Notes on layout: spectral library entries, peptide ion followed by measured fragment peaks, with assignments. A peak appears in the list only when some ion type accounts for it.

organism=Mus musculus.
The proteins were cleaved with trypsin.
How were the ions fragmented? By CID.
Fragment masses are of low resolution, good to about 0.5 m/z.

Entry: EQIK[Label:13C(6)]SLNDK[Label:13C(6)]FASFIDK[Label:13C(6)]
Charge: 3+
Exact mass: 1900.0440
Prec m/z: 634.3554
240.13 / 12.1% = b2-H2O
268.09 / 8.3% = y2
363.23 / 8.1% = y3-H2O
541.77 / 22.5% = y9++
615.48 / 33.4% = y5
628.72 / 100.0% = prec-H2O+++
686.32 / 35.0% = y6
687.47 / 43.2% = b12++
833.54 / 36.8% = y7
934.47 / 11.9% = b8
1068.75 / 8.2% = b9
ID confidence: 99%